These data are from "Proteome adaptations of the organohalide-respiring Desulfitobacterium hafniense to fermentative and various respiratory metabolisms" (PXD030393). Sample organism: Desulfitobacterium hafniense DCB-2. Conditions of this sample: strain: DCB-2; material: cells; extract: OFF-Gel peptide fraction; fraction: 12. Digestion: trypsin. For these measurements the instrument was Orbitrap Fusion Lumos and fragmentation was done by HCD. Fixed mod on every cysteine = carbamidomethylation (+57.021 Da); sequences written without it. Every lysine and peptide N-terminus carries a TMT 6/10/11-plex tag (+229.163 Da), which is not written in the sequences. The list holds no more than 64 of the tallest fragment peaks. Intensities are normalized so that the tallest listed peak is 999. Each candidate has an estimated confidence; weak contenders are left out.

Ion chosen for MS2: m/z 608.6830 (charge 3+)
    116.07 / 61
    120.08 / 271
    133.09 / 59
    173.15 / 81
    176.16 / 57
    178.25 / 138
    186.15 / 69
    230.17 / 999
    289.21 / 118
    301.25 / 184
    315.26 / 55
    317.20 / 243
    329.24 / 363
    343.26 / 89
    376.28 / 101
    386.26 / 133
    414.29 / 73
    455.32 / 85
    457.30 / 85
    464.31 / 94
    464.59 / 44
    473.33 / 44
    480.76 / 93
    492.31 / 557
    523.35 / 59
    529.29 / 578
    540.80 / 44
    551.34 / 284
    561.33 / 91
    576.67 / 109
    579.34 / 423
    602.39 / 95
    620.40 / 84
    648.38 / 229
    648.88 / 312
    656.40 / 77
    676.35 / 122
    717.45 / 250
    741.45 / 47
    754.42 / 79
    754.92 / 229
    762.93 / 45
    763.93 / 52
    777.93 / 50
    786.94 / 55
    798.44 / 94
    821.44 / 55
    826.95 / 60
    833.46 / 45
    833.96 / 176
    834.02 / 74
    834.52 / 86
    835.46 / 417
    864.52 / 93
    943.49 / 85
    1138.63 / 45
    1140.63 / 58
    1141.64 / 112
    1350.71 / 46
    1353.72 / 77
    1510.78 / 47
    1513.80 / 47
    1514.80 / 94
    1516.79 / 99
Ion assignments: y_1 +P = 116.07 | y_3 +KF = 620.40 | y_4 +P = 717.45 | y_5 +F = 864.52 | y_8^2 +FQR = 648.38 | y_10^2 +PD = 754.42 | b_1 +S = 317.20 | b_3 +PD = 529.29 | b_4 +F = 676.35 | b_6^2 +QR = 480.76 | y_3-H2O = 602.39 | b_6-NH3 = 943.49 | a_1 = 289.21 | a_2 = 386.26 | F immonium = 120.08 | whole tag = 230.17 | y_8^2 isotope = 648.88
Peptide call: SPDFQRFPKFP (very high)
Modifications: only the fixed ones
Calculated mass: 1823.0136 Da
Mass error: +7.4 ppm
Share of listed intensity explained: 42%
Bond coverage: 7 of 10
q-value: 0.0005
Organism: Desulfitobacterium hafniense
Neutral mass: 1823.027 Da
Stretches of unproven order: P2-D3, Q5-R6, K9-F10